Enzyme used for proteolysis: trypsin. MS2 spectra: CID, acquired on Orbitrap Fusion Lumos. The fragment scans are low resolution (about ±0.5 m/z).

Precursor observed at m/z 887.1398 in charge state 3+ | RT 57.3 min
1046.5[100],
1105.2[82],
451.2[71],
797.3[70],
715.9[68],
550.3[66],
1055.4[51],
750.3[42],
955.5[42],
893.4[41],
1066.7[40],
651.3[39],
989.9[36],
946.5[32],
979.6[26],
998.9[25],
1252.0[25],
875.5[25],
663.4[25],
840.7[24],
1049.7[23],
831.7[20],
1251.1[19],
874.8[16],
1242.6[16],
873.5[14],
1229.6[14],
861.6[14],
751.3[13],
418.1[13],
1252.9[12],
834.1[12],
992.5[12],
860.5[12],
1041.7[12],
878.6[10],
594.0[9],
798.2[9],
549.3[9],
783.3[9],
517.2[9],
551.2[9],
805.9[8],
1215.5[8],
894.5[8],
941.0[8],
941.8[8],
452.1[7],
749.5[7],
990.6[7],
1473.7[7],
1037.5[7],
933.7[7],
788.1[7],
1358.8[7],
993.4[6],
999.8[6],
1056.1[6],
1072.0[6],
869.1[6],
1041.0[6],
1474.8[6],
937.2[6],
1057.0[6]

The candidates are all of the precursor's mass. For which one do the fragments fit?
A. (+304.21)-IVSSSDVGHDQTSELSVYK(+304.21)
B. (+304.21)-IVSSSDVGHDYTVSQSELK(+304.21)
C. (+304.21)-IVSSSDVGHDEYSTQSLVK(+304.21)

Candidate C, (+304.21)-IVSSSDVGHDEYSTQSLVK(+304.21). Ion types: b and y; matched: 16 for A, 16 for B and 28 for C.

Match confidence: confident
Ion assignments: 1046.5 (b(17)-H2O++); 1105.2 (b(18)++); 451.2 (y(1)); 797.3 (b(12)++); 715.9 (b(11)++); 550.3 (y(2)); 1055.4 (b(17)++); 750.3 (y(4)); 955.5 (b(15)++); 893.4 (b(6)); 1066.7 (y(7)); 651.3 (b(10)++); 989.9 (b(16)-H2O++); 946.5 (b(15)-H2O++); 979.6 (y(6)); 998.9 (b(16)++); 663.4 (y(3)); 840.7 (b(13)++); 1049.7 (b(8)); 1229.6 (y(8)); 751.3 (y(4) M+1); 418.1 (b(1)); 992.5 (b(7)); 860.5 (y(5)-H2O); 878.6 (y(5)); 594.0 (b(9)++); 517.2 (b(2)); 551.2 (y(2) M+1); 805.9 (y(11)++); 894.5 (b(6) M+1); 452.1 (y(1) M+1); 1473.7 (y(10)); 1358.8 (y(9)); 993.4 (b(7) M+1); 1072.0 (y(17)++); 1474.8 (y(10) M+1)